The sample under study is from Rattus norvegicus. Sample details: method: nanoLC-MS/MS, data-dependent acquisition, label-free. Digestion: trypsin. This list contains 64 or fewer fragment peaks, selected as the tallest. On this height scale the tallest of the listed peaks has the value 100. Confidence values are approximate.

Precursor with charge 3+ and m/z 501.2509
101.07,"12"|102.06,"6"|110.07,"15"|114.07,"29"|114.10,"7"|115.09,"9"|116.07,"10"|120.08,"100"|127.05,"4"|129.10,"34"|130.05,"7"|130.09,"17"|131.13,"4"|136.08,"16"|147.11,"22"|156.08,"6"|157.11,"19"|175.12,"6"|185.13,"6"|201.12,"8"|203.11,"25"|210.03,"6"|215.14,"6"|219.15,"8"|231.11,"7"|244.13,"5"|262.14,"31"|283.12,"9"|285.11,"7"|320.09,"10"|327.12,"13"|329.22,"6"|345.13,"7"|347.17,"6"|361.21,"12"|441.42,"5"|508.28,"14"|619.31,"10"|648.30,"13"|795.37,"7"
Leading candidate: KTVM[+15.9949]GDFAQFVDK
Certainty: 0.99
PTMs: oxidation on M4
Formula: C67H104N16O21S
Theoretical neutral mass: 1500.7283 Da
Intensity explained: 57%
Bond coverage: 7 of 12
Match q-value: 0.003
Protein: Albumin (Alb, P02770)
Protein positions: 569-581
Neutral mass: 1500.731 Da
Termini: one end was not made by the enzyme
Order not shown by the fragments: K1-V3, M4-D6, A8-Q9
Assignments: 101.07 = imm Q; 120.08 = imm F; 129.10 = y1-18; 130.09 = y1-17; 147.11 = y1; 201.12 = internal TV; 244.13 = y2-18; 262.14 = y2; 320.09 = internal M[+15.9949]GD; 329.22 = b3; 347.17 = internal FAQ; 361.21 = y3; 508.28 = y4; 619.31 = y5-17; 648.30 = b6; 795.37 = b7